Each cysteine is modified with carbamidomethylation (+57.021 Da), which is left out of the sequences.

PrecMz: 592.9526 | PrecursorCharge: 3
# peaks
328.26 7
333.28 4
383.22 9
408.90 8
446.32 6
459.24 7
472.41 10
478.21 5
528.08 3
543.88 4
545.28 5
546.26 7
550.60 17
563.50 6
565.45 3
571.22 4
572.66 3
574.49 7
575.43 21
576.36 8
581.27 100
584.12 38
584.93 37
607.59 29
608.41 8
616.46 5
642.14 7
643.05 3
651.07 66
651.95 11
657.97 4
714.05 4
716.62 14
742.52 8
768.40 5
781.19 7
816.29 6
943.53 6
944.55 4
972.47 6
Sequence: ESEMSNRPTEAVIGEK
Probability correct: 0.99
PTMs: none
Calculated monoisotopic mass: 1775.8360 Da
Precursor mass error: -0.0 ppm
Cleavages seen: 10 of 15
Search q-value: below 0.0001
Measured neutral mass: 1775.836 Da
Order taken from the database: E1-S2, P8-E10, G14-K16
Identified fragments: 333.28 is y3, 446.32 is y4, 545.28 is y5, 616.46 is y6, 943.53 is y9, 472.41 is y9²⁺, 550.60 is y10²⁺, 607.59 is y11²⁺, 651.07 is y12²⁺, 716.62 is y13²⁺, 781.19 is y14²⁺, 581.27 is b10²⁺, 459.24 is b4-H2O, 546.26 is b5-H2O, 408.90 is b7-H2O²⁺, 742.52 is b14-H2O²⁺, 944.55 is y9 13C

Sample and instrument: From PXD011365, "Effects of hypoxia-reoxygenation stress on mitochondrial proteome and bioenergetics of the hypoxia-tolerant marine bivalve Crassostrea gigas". The origin of the sample is Magallana gigas. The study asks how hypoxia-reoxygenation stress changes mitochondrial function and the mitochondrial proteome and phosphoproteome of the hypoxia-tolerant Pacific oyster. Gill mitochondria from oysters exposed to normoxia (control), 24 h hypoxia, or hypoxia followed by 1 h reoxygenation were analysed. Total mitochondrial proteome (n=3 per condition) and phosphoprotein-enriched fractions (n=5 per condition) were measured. The proteins were cleaved with trypsin. The fragment scans are low resolution (about ±0.5 m/z).